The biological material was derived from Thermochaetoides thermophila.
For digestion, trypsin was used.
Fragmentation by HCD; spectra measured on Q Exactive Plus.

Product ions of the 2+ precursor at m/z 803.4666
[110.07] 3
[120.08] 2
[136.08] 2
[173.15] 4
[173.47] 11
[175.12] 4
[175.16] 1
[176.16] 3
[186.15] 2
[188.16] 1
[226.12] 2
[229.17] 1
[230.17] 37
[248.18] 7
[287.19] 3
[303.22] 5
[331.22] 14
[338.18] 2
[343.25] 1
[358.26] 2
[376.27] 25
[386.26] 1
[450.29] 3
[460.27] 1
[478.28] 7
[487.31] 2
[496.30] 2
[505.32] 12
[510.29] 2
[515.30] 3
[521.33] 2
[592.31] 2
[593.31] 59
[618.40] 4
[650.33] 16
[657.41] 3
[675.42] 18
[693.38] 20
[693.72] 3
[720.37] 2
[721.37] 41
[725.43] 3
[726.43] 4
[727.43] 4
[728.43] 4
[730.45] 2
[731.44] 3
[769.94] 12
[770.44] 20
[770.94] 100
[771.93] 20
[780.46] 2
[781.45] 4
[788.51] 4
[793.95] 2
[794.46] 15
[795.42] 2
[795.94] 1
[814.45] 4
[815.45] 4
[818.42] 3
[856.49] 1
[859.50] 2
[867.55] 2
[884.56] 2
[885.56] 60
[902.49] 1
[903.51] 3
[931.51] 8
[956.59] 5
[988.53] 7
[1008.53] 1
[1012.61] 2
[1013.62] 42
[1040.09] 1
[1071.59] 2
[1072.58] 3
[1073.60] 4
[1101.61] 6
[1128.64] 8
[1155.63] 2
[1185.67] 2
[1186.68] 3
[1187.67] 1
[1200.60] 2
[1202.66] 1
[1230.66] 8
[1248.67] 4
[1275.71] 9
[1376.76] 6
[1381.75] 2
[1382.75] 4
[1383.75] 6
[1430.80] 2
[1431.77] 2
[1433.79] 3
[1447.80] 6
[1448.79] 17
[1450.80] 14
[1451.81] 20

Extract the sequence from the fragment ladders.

Precursor m/z = 803.4666, charge = 2+, neutral mass = 1604.919 Da.

The y ions, taken from the C-terminus, build up from water plus a proton (19.018):
y1 376.27: +357.25 = K(+229.16)
y2 505.32: +129.05 = E
y3 618.40: +113.08 = L/I
y4 675.42: +57.02 = G
y5 788.51: +113.09 = L/I
y6 885.56: +97.05 = P
y7 956.59: +71.03 = A
y8 1013.62: +57.03 = G
y9 1128.64: +115.02 = D
y10 1275.71: +147.07 = F
From: last y ion; to: whole peptide (MH+); difference: 330.22 = T with the terminal +229.16

From the N-terminus, the b series, with one proton (1.007) as its origin:
b1 331.22: +330.21 = T with the terminal +229.16
b2 478.28: +147.06 = F
b3 593.31: +115.03 = D
b4 650.33: +57.02 = G
b5 721.37: +71.04 = A
b6 818.42: +97.05 = P
b7 931.51: +113.09 = L/I
b8 988.53: +57.02 = G
b9 1101.61: +113.08 = L/I
b10 1230.66: +129.05 = E
MH+ minus water minus the last b ion: 357.26 = K(+229.16)

The peptide comes out as (tmt)-TFDGAPLGLEK(tmt), calculated mass 1604.918 Da. The masses do not tell L from I, so that choice is not read from the ladders.

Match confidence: secure
Ion assignments: 120.08 (imm(F)); 226.12 (internal GAP); 230.17 (whole tag); 303.22 (a1); 331.22 (b1); 358.26 (y1-H2O); 376.27 (y1); 450.29 (a2); 460.27 (b2-H2O); 478.28 (b2); 487.31 (y2-H2O); 505.32 (y2); 510.29 (internal PLGLE); 593.31 (b3); 618.40 (y3); 650.33 (b4); 657.41 (y4-H2O); 675.42 (y4); 693.38 (a5); 721.37 (b5); 788.51 (y5); 794.46 (p-H2O^2); 818.42 (b6); 867.55 (y6-H2O); 885.56 (y6); 903.51 (a7); 931.51 (b7); 956.59 (y7); 988.53 (b8); 1013.62 (y8); 1101.61 (b9); 1128.64 (y9); 1202.66 (a10); 1230.66 (b10); 1275.71 (y10)